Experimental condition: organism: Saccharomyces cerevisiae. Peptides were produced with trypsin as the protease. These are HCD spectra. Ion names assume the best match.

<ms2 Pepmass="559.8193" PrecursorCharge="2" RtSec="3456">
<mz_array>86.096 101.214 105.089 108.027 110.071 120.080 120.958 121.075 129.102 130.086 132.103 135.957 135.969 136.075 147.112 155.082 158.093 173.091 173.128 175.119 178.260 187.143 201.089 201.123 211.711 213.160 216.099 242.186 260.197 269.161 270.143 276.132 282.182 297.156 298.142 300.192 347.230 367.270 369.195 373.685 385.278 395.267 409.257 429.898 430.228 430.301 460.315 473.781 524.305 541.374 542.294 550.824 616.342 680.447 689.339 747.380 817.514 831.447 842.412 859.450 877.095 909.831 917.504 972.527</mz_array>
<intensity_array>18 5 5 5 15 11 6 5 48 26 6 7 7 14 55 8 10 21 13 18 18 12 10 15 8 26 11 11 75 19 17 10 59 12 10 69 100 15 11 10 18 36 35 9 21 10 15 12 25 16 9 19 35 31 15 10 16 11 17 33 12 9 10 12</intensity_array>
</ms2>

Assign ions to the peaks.
147.112: y1, 260.197: y2, 430.301: y4, 680.447: y6, 817.514: y7, 409.257: y7^2, 473.781: y8^2, 524.305: y9^2, 173.091: b2, 689.339: b6, 373.685: b7^2, 859.450: b8, 430.228: b8^2, 972.527: b9, 129.102: y1-H2O, 130.086: y1-NH3, 242.186: y2-H2O, 155.082: b2-H2O, 831.447: a8, 550.824: precursor-H2O^2, 86.096: imm(L/I), 110.071: imm(H)

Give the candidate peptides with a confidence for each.
ATEHHLGLLK (0.99)

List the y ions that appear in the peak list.
y1, y2, y4, y6, y7, y8 and y9.

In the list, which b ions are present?
b2, b6, b7, b8 and b9.